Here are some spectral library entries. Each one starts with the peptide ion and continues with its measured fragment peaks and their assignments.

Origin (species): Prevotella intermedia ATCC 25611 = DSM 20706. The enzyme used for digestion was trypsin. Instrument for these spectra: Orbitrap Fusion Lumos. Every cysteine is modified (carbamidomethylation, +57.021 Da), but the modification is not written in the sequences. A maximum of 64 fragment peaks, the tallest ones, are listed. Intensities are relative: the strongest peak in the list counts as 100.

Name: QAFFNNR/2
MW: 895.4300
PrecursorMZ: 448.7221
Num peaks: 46
75.586 5
83.060 5
84.044 6 Q-17 immonium
84.080 9
86.096 49
86.872 4
101.071 8 a1
110.071 9
111.466 4
120.080 100 F immonium
128.246 4
129.102 20
130.086 8
136.076 6
142.821 5
144.777 4
147.113 18
154.091 4
154.097 25
155.081 15
172.108 12 a2
173.128 8
174.201 4
175.119 21 y1
178.245 9
182.092 20 b2-18
183.076 7 b2-17
185.128 5
187.144 8
199.143 5
199.180 5
200.102 8 b2
230.078 4
273.038 5
289.163 8 y2
345.214 5
352.372 4
386.178 6 y3-17
403.205 28 y3
439.718 24 precursor-18^2+
532.884 5
550.274 43 y4
554.961 4
670.343 17
697.343 41 y5
768.378 10 y6
ID confidence: secure, 99%

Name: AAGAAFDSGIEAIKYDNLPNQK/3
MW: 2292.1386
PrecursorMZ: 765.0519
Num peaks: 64
110.071 22
115.086 20 a2
120.080 26 F immonium
124.039 8
129.065 10
129.102 55 y1-18
130.086 16 y1-17
136.075 26 Y immonium
143.081 23 b2
147.112 24 y1
155.081 10
169.096 9
171.112 10
175.118 20
186.087 11
187.144 11
197.128 11
200.102 46 b3
212.103 8
218.059 9
226.118 13
240.134 13
242.150 12
243.109 12
243.145 15 a4
244.092 18
244.165 16
258.144 8 y2-17
271.140 18 b4
301.187 25
315.130 16
356.192 14
360.133 10
423.745 8
486.267 37 y4
702.392 10
713.391 8 y6
713.873 10
732.894 13
747.396 9
751.337 11
757.392 24
816.421 8
828.416 8 y7
845.440 9 y15^2+
846.476 31
846.941 10
855.451 100
864.418 17
902.961 13 y16^2+
911.992 29
940.985 10
941.488 13
959.564 10
968.531 8
976.489 13 y17^2+
991.482 13 y8
1012.515 11
1076.542 9
1119.582 11 y9
1202.647 10
1232.663 8 y10
1289.682 18
1432.743 10 y12
ID confidence: secure, 99%